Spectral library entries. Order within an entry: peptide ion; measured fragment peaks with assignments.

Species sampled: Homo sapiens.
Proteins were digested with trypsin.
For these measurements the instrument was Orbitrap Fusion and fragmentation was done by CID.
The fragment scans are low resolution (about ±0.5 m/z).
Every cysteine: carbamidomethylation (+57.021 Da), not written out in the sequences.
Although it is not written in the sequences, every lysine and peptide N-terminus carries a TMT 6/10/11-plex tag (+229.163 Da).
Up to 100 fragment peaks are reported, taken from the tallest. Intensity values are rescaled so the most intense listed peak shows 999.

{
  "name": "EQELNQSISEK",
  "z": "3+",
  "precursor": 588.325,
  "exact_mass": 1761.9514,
  "mz_values": [577.43, 376.32, 579.64, 629.95, 505.34, 570.35, 529.86, 571.99, 576.60, 520.76, 694.13, 486.33, 552.48, 685.48, 582.24, 544.29, 571.15, 460.31, 620.81, 557.03, 566.91, 555.42, 473.30, 573.38, 538.35, 521.39, 230.09, 730.04, 546.66, 501.27, 580.78, 487.57, 621.67, 800.64, 705.51, 645.71, 377.23, 437.83, 1040.58, 562.33, 344.27, 548.66, 686.30, 504.39, 484.28, 1019.44, 559.92, 561.13, 603.49, 574.38, 792.40, 675.36, 463.45, 506.29, 688.34, 628.33, 535.40, 848.43, 578.58, 248.05, 593.49, 619.46, 614.96, 485.32, 602.41, 1018.52, 524.21, 763.87, 652.08, 537.31, 676.49, 563.21, 888.42, 474.35, 329.11, 706.52, 530.66, 760.69, 630.87, 209.97, 671.34, 843.55, 947.65, 644.99, 502.53, 714.38, 769.07, 616.39, 402.76, 468.21, 558.25, 629.18, 244.23, 581.47, 288.26, 343.49, 582.87, 517.22, 842.61, 1003.22],
  "intensity_values": [999, 517, 316, 302, 270, 253, 229, 198, 191, 180, 160, 148, 140, 139, 128, 116, 116, 114, 105, 104, 101, 96, 94, 85, 84, 84, 81, 79, 69, 66, 65, 64, 63, 63, 62, 62, 58, 58, 58, 58, 58, 56, 56, 56, 55, 55, 55, 54, 53, 53, 50, 50, 48, 48, 48, 47, 47, 44, 44, 44, 43, 43, 42, 41, 41, 39, 39, 38, 38, 38, 38, 37, 36, 36, 36, 36, 36, 36, 35, 35, 35, 35, 34, 34, 34, 33, 33, 33, 33, 32, 31, 31, 30, 30, 30, 29, 29, 29, 29, 29],
  "ion": ["b8-H2O++", "y1", "", "b9++", "y2", "", "b7++", "", "", "b7-H2O++", "y10-H2O++ or b10++", "b6++", "", "b10-H2O++", "", "", "", "", "b9-H2O++", "", "", "", "", "", "", "", "", "", "", "", "", "", "", "", "y4", "", "y1 M+1", "", "", "", "", "", "", "", "", "", "", "", "", "", "y5", "", "", "y2 M+1", "", "", "", "", "", "", "", "", "", "", "", "", "", "", "", "", "", "", "", "", "", "y4 M+1", "", "", "", "", "", "b5", "", "", "", "", "", "b3", "", "", "", "", "", "", "", "", "", "", "", ""]
}
Estimated confidence: 0.95